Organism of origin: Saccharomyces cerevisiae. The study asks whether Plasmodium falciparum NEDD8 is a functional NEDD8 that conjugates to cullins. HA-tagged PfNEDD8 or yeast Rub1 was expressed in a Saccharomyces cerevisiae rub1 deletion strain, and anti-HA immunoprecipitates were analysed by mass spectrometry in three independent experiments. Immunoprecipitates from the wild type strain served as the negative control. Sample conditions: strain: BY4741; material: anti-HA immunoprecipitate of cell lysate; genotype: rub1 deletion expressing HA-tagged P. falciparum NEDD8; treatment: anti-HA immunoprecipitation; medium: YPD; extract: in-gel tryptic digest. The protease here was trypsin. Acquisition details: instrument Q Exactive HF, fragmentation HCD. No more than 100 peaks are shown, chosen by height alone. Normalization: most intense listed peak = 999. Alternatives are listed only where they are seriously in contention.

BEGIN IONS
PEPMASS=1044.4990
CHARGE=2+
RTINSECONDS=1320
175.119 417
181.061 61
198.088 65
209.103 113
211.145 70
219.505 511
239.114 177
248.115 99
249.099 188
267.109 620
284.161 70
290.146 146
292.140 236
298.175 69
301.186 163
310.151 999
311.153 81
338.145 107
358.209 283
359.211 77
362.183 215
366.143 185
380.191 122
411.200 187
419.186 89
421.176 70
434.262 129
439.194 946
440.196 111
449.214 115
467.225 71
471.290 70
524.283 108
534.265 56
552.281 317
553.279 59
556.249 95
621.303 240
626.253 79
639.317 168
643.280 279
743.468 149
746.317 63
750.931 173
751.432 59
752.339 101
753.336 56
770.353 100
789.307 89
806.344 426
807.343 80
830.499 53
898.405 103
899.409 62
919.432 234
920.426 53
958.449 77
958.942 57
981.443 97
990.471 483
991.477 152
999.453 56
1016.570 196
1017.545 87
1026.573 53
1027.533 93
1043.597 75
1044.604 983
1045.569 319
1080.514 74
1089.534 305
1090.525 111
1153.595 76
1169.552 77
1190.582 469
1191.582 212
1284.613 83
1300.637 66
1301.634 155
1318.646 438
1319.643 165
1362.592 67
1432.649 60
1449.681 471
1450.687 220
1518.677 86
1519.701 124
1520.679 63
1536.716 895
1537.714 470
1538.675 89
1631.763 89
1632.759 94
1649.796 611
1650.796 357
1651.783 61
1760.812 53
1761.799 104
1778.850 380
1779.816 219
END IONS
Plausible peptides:
- TAHELSMQTVAIYSHEDR (prob. 99%)
Mods: none | Theoretical neutral mass: 2086.9742 Da | Precursor error: +4.4 ppm | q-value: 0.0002 | From protein: Pyruvate carboxylase 1 (PYC1, P11154) | Protein's organism: Saccharomyces cerevisiae | Observed mass: 2086.983 Da
Ion assignments: {"175.119": "y1", "209.103": "int(AH)", "239.114": "int(HE-CO)", "249.099": "int(HE-H2O)", "267.109": "int(HE)", "290.146": "y2", "292.140": "b3-H2O", "310.151": "b3", "311.153": "b3 iso1", "338.145": "int(AHE)", "362.183": "int(HEL-H2O)", "380.191": "int(HEL)", "411.200": "a4", "419.186": "y3", "439.194": "b4", "440.196": "b4 iso1", "467.225": "int(HELS)", "524.283": "a5", "534.265": "b5-H2O", "552.281": "b5", "553.279": "b5 iso1", "556.249": "y4", "621.303": "b6-H2O", "626.253": "y5-NH3", "639.317": "b6", "643.280": "y5", "752.339": "b7-H2O", "753.336": "b7-H2O iso1", "770.353": "b7", "789.307": "y6-NH3", "806.344": "y6", "807.343": "y6 iso1", "898.405": "b8", "899.409": "b8 iso1", "919.432": "y7", "958.449": "y16(2+)", "958.942": "y16(2+) iso1", "981.443": "b9-H2O", "990.471": "y8", "991.477": "y8 iso1", "999.453": "b9", "1080.514": "b10-H2O", "1089.534": "y9", "1169.552": "b11", "1190.582": "y10", "1191.582": "y10 iso1", "1300.637": "y11-H2O", "1318.646": "y11", "1319.643": "y11 iso1", "1432.649": "y12-NH3", "1449.681": "y12", "1450.687": "y12 iso1", "1519.701": "y13-NH3", "1536.716": "y13", "1537.714": "y13 iso1", "1631.763": "y14-H2O", "1632.759": "y14-H2O iso1", "1649.796": "y14", "1650.796": "y14 iso1", "1760.812": "y15-H2O", "1761.799": "y15-NH3", "1778.850": "y15"}